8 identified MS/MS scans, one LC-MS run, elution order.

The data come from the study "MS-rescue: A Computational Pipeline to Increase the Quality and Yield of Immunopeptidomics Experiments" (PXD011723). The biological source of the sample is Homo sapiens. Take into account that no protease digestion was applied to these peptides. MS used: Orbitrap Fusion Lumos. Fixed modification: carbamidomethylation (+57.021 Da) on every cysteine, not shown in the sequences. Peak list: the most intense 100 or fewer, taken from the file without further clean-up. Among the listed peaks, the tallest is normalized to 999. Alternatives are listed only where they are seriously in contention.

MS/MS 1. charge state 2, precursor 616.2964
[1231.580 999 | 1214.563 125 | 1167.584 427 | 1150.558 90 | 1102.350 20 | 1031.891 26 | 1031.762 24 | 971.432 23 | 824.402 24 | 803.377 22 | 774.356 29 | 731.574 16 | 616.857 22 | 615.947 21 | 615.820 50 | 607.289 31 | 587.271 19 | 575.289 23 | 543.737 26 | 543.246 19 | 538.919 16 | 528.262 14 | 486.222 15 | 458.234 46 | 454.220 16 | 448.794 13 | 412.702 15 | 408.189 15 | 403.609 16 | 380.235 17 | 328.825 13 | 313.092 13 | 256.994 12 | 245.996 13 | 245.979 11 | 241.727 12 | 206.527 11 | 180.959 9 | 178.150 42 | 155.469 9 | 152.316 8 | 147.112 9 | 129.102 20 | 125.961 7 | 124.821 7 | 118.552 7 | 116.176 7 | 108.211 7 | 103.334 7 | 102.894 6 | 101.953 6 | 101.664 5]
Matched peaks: y1-H2O at 129.102, y1 at 147.112, y3 at 408.189, b8(2+) at 412.702, b4 at 458.234, b9(2+) at 486.222, b10(2+) at 543.246, p-H2O(2+) at 607.289, y7 at 774.356, b8 at 824.402, b9 at 971.432, p at 1231.580
Match: RVSDHASAM(ox)NK
Est. probability: 90%
Mass error: +0.6 ppm
Bonds covered: 4 of 10

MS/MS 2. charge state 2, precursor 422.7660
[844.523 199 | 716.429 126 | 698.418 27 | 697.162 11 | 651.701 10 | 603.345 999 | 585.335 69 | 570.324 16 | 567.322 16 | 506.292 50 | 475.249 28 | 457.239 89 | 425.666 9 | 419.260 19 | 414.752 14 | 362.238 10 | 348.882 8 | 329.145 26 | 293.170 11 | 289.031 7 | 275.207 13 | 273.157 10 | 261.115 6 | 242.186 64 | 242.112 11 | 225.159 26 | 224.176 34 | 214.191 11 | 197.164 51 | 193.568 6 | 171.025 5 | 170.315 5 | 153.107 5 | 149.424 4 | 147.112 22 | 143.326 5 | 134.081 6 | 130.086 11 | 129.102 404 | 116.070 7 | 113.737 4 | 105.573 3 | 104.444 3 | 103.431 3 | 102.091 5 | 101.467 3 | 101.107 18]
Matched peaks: a1 at 101.107, y1-H2O at 129.102, y1-NH3 at 130.086, y1 at 147.112, a2 at 214.191, b2-H2O at 224.176, b2-NH3 at 225.159, int. PSG at 242.112, b2 at 242.186, int. GSK at 273.157, y2 at 275.207, y6-H2O(2+) at 293.170, int. PSGS at 329.145, y3 at 362.238, y4 at 419.260, int. PSGSK at 457.239, y5 at 506.292, b6 at 570.324, y6-H2O at 585.335, y6 at 603.345, b7 at 698.418, y7 at 716.429, p at 844.523
Match: KLPSGSKK
Est. probability: 99%
Mass error: -0.4 ppm
Bonds covered: 7 of 7

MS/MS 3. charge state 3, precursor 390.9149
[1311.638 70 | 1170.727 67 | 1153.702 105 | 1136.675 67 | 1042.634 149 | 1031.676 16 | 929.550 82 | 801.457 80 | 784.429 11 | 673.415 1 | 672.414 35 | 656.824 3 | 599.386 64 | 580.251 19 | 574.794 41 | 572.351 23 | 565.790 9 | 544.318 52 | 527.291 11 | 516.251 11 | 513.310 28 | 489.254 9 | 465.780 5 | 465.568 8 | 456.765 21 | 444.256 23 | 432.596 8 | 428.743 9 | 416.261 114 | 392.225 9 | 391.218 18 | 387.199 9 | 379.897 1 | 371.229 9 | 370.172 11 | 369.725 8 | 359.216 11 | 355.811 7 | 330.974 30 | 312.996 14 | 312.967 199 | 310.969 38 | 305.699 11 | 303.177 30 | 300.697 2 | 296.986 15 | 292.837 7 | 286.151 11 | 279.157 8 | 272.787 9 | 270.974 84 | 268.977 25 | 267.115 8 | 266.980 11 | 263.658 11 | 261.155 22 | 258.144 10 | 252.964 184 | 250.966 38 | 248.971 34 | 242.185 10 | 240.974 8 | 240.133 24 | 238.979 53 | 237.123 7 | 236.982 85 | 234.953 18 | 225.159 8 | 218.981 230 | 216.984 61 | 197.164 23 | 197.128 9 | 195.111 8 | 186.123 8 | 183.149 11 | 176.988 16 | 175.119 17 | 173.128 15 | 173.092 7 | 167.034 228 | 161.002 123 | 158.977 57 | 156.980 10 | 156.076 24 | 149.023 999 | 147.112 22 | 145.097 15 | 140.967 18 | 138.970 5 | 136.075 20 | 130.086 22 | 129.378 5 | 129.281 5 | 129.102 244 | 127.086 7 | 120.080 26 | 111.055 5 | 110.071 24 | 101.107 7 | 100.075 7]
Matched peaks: a1 at 101.107, y1 at 175.119, b2-NH3 at 225.159, b2 at 242.185, y2-NH3 at 286.151, y2 at 303.177, b5-NH3(2+) at 305.699, b6-NH3(2+) at 369.725, y3 at 416.261, y7-NH3(2+) at 456.765, y8-NH3(2+) at 513.310, y4-NH3 at 527.291, y4 at 544.318, y5 at 672.414, y5 iso1 at 673.415, y6-NH3 at 784.429, y6 at 801.457, y7 at 929.550, y8 at 1042.634, p at 1170.727
Match: KLKEKQIQR
Est. probability: 99%
Mass error: -1.3 ppm
Bonds covered: 8 of 8

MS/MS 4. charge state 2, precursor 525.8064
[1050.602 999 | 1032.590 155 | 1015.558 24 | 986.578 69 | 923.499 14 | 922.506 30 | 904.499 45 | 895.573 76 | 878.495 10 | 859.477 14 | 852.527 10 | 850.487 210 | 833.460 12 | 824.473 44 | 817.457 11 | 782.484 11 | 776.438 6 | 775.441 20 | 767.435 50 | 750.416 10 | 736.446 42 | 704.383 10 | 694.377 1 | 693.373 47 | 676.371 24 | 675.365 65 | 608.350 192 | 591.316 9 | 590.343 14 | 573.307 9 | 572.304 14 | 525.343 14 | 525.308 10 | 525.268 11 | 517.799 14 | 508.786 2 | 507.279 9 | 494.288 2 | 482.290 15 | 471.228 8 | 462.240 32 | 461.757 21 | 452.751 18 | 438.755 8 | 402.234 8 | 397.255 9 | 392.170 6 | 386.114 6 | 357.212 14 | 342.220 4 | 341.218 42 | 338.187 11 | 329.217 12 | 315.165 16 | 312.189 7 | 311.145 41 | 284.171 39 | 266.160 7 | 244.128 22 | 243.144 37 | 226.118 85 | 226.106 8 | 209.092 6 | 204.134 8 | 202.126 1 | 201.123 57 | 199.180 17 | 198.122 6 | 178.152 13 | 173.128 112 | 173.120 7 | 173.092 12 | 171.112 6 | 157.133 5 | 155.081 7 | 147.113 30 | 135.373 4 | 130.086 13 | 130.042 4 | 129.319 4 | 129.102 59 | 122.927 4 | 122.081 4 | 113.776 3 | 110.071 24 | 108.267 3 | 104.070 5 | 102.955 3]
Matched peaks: imm H at 110.071, y1-H2O at 129.102, y1-NH3 at 130.086, y1 at 147.113, a2 at 173.128, b2 at 201.123, b2 iso1 at 202.126, y2-H2O at 266.160, y2 at 284.171, b3 at 315.165, y3 at 397.255, b8(2+) at 452.751, y8(2+) at 482.290, y5 at 608.350, y6 at 736.446, b7-NH3 at 750.416, b7 at 767.435, y7-NH3 at 833.460, y7 at 850.487, b8 at 904.499, p at 1050.602
Match: SLNKPNIHK
Est. probability: 99%
Mass error: +0.1 ppm
Bonds covered: 7 of 8

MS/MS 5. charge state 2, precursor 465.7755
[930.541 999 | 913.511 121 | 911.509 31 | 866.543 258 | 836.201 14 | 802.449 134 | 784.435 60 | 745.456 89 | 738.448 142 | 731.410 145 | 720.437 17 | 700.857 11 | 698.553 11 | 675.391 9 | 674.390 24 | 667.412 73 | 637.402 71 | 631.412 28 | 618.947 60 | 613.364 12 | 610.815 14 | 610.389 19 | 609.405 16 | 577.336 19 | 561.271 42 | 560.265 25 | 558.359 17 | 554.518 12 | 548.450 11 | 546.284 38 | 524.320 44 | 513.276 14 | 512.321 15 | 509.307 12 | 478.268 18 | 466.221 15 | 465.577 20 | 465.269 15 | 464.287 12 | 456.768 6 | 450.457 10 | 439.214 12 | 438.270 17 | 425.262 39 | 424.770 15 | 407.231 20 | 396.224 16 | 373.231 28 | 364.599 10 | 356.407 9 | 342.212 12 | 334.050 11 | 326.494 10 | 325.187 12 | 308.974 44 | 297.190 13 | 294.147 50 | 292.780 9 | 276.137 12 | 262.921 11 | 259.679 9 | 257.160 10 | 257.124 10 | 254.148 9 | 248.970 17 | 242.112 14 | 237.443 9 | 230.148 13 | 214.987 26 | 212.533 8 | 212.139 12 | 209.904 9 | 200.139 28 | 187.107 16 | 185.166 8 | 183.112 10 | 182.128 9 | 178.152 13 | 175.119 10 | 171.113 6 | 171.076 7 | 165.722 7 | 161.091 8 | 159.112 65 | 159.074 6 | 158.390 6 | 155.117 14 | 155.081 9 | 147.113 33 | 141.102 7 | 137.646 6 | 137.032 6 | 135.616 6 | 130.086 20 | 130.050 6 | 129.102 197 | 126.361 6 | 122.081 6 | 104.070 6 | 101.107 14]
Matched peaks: a1 at 101.107, y1-H2O at 129.102, y1-NH3 at 130.086, y1 at 147.113, b2-H2O at 182.128, b2-NH3 at 183.112, b2 at 200.139, y2-CH4SO at 230.148, b6-NH3(2+) at 254.148, b3 at 257.160, y2-H2O at 276.137, y2 at 294.147, int. AGPV at 325.187, y3 at 407.231, p-H2O(2+) at 456.768, y4 at 478.268, b6 at 524.320, y5 at 577.336, a7 at 609.405, y6-CH4SO at 610.389, b7 at 637.402, y7-CH4SO at 667.412, y6 at 674.390, y6 iso1 at 675.391, b8-CH4SO at 720.437, y7 at 731.410, y8-CH4SO at 738.448, b8 at 784.435, y8 at 802.449, p at 930.541
Match: KAGPVAIM(ox)K
Est. probability: 99%
Mass error: -0.4 ppm
Bonds covered: 8 of 8

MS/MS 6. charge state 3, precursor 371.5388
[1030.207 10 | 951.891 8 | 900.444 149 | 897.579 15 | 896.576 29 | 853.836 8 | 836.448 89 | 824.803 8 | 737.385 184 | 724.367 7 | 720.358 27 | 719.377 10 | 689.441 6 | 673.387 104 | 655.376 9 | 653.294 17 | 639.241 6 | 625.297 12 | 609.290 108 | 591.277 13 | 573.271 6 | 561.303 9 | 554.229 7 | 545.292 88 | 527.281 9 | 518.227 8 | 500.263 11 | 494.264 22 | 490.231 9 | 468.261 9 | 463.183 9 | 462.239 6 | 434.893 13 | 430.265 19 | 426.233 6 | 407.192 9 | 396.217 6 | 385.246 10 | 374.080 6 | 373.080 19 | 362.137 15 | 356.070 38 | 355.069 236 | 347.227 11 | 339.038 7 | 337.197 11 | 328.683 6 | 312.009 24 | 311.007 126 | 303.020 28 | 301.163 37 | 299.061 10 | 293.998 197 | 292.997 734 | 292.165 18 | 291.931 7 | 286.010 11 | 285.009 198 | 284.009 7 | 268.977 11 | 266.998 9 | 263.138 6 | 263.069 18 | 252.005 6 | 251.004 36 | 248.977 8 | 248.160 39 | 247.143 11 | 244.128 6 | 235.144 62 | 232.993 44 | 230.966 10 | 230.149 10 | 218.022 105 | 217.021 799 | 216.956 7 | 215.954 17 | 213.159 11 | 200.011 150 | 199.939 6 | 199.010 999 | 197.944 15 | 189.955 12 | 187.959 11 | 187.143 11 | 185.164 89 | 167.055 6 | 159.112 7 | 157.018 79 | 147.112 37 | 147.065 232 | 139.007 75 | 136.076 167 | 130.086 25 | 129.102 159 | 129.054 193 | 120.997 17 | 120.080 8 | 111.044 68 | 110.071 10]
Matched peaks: y1-H2O at 129.102, y1-NH3 at 130.086, imm Y at 136.076, y1 at 147.112, a2 at 185.164, b2 at 213.159, y2-H2O at 230.149, y2 at 248.160, y3 at 347.227, y4-CH4SO at 430.265, y8-CH4SO(2+) at 468.261, y4 at 494.264, y8(2+) at 500.263, y5-CH4SO at 545.292, y5-H2O at 591.277, y5 at 609.290, y6-CH4SO at 673.387, y6-H2O at 719.377, y6-NH3 at 720.358, y6 at 737.385, y7-CH4SO at 836.448, y7 at 900.444
Match: IVYKDM(ox)VTK
Est. probability: 99%
Mass error: -0.1 ppm
Bonds covered: 8 of 8

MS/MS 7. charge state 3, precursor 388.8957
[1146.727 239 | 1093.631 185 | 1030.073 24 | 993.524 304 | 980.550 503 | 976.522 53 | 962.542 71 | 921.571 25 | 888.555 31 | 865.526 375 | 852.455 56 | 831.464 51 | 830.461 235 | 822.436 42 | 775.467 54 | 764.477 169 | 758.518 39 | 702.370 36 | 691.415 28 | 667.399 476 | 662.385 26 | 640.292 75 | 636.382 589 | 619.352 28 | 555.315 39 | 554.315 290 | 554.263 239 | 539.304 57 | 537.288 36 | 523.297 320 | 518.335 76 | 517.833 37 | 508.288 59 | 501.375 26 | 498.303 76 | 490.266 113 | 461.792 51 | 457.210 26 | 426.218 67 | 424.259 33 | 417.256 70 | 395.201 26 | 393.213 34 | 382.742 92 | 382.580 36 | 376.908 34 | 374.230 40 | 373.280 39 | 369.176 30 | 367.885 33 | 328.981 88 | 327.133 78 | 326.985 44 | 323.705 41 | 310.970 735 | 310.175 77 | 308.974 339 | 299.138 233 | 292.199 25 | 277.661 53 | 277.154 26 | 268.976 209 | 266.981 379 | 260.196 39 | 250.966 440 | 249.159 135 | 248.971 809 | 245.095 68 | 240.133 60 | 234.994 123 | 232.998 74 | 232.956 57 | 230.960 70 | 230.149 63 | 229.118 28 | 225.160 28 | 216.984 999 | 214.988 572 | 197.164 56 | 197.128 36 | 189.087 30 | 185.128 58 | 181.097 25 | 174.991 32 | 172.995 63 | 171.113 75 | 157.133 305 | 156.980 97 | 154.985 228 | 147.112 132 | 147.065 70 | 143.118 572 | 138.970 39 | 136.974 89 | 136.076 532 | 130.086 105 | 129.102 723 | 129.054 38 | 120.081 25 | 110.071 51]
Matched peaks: y1-H2O at 129.102, y1-NH3 at 130.086, imm Y at 136.076, y1 at 147.112, a2 at 157.133, b2 at 185.128, y2 at 310.175, y6-NH3(2+) at 374.230, y6(2+) at 382.742, y7-H2O(2+) at 424.259, y4 at 523.297, y5-NH3 at 619.352, y5 at 636.382, y6 at 764.477, y7 at 865.526, y8-H2O at 962.542, y8 at 980.550, y9 at 1093.631
Match: ALDTKIGRYK
Est. probability: 99%
Mass error: -0.8 ppm
Bonds covered: 8 of 9

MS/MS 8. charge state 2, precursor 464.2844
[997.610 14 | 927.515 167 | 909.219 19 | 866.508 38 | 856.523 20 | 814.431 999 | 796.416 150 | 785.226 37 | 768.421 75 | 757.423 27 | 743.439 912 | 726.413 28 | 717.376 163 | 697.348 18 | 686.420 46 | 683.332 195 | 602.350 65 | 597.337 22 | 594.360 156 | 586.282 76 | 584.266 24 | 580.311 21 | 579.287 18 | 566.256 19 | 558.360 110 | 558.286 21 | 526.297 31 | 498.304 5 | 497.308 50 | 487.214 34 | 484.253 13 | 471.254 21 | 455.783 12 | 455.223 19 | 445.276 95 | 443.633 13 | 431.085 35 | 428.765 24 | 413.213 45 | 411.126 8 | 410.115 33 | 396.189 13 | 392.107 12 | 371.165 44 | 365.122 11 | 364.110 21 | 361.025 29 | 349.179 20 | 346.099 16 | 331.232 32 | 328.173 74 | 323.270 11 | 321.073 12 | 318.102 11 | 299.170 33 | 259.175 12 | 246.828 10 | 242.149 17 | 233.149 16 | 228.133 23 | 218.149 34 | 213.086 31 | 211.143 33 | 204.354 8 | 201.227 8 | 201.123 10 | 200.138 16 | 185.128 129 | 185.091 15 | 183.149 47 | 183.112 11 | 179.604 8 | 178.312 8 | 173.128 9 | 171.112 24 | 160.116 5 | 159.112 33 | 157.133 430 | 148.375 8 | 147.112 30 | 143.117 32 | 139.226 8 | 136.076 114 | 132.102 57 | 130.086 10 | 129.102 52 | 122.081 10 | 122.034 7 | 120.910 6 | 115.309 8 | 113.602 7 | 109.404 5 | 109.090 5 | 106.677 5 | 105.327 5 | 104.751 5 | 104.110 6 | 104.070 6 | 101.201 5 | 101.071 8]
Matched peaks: imm Q at 101.071, y1-H2O at 129.102, y1-NH3 at 130.086, y1 at 147.112, a2 at 157.133, b2 at 185.128, y2-H2O at 200.138, y2-NH3 at 201.123, y2 at 218.149, b3 at 242.149, int. LGQ at 299.170, y3 at 331.232, int. GQIN at 413.213, y8(2+) at 428.765, y4 at 445.276, y5 at 558.360, b6-NH3 at 580.311, b6 at 597.337, y6 at 686.420, y7-NH3 at 726.413, y7 at 743.439, y8 at 856.523
Match: ALGQINIAK
Est. probability: 99%
Mass error: -0.7 ppm
Bonds covered: 8 of 8